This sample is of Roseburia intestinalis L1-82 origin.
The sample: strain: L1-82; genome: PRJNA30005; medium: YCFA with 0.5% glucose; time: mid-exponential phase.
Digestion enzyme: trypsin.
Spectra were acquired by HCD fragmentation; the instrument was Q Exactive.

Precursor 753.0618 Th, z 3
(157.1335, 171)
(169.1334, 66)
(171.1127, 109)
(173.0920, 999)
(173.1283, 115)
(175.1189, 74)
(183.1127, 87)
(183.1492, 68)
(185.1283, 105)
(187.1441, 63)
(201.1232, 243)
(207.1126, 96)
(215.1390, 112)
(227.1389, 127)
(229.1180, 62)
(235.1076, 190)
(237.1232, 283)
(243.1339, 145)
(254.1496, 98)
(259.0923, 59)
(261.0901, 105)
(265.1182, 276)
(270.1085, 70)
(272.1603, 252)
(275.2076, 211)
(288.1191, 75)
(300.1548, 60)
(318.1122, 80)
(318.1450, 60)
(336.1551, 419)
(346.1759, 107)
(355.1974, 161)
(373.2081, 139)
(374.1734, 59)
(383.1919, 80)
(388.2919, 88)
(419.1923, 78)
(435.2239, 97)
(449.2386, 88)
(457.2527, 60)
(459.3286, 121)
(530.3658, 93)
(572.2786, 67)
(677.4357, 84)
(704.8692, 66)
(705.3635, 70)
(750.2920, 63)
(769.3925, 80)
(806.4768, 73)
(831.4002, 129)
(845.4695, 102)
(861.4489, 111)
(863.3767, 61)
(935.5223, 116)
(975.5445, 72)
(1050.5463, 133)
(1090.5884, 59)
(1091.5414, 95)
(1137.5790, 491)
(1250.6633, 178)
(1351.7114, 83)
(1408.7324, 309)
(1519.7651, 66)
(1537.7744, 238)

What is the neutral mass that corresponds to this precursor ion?
M = (m/z − 1.00728) × 3 = 2256.164 Da.

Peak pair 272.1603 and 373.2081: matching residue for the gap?
Taking the difference yields 101.0478, in agreement with threonine (T), residue mass 101.0477.

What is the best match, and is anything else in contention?
TAVTYAIEGTISDEEFAAIKK
Match probability: 0.99
Runners-up: none in contention

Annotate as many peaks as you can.
mz,ion
275.2076,y2+
388.2919,y3+
459.3286,y4+
530.3658,y5+
677.4357,y6+
806.4768,y7+
935.5223,y8+
1050.5463,y9+
1137.5790,y10+
1250.6633,y11+
1351.7114,y12+
1408.7324,y13+
704.8692,y13++
1537.7744,y14+
769.3925,y14++
861.4489,y16++
173.0920,b2+
272.1603,b3+
373.2081,b4+
1519.7651,y14-H2O+
254.1496,b3-H2O+
355.1974,b4-H2O+
157.1335,internal AI-CO
171.1127,internal AV
173.1283,internal VT-CO
183.1127,internal VT-H2O
185.1283,internal AI
187.1441,internal TI-CO
201.1232,internal VT
207.1126,internal YA-CO
215.1390,internal TI
235.1076,internal YA
237.1232,internal TY-CO
243.1339,internal IE
259.0923,internal EE
265.1182,internal TY
270.1085,internal EGT-H2O
288.1191,internal EGT
300.1548,internal IEG
318.1450,internal TYA-H2O
336.1551,internal TYA
419.1923,internal EFAA
435.2239,internal AVTY
449.2386,internal TYAI

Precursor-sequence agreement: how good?
Calc. m/z 753.0581, error +4.9 ppm.

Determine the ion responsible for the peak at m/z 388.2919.
Peak m/z 388.2919 -> y3+: the last 3 residues (IKK), charge 1+.

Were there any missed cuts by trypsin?
1 altogether: after K20.

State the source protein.
Phosphoribosylformylglycinamidine synthase (ROSINTL182_08040, C7GDN9), residues 125 to 145 (not unique: other genes encoding it, 1).